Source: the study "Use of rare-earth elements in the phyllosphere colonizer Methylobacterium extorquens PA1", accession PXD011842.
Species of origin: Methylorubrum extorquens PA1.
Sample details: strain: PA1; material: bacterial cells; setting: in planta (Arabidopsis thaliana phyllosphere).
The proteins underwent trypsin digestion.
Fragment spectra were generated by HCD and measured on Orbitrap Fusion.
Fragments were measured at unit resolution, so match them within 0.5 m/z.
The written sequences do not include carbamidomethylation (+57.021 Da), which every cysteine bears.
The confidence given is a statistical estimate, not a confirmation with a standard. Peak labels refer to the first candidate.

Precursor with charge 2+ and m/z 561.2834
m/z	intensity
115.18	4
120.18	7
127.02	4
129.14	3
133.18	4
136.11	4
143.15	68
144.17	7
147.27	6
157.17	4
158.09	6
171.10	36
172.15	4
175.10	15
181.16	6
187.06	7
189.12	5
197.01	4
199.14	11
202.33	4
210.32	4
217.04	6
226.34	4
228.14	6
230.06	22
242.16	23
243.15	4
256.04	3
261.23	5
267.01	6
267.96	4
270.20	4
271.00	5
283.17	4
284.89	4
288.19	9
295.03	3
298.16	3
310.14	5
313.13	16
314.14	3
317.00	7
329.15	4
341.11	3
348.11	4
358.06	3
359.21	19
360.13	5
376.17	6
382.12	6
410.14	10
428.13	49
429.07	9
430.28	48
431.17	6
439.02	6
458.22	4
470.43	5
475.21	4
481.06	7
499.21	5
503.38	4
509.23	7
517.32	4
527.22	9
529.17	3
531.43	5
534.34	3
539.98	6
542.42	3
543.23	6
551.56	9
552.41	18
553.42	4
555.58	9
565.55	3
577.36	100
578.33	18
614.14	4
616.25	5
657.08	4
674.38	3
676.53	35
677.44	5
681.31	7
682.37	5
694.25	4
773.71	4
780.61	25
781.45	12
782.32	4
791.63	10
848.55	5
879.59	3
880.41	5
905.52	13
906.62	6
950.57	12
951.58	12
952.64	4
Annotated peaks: 577.36 is y5, 428.13 is b5-H2O, 430.28 is y4, 676.53 is y6, 359.21 is y3, 578.33 is y5 M+1, 552.41 is precursor-H2O++, 313.13 is b4-H2O, 175.10 is y1, 905.52 is y9, 199.14 is b2-H2O, 791.63 is y7, 429.07 is b5-H2O M+1, 288.19 is y2, 527.22 is b6-H2O, 120.18 is imm F, 906.62 is y9 M+1, 431.17 is y4 M+1, 217.04 is b2, 158.09 is y1-NH3, 677.44 is y6 M+1, 360.13 is y3 M+1, 848.55 is y8, 189.12 is a2, 270.20 is y2-H2O, 256.04 is b3-H2O, 674.38 is b7-H2O
Suggested sequence: ESGGDVFAAIR
Estimated probability: 0.99
Modifications: none | Share of listed intensity explained: 46% | Backbone bonds with an ion: 9 of 10 | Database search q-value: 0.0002 | Source protein: Polyphosphate kinase (ppk, A0A1S1P539) | Location: 403-413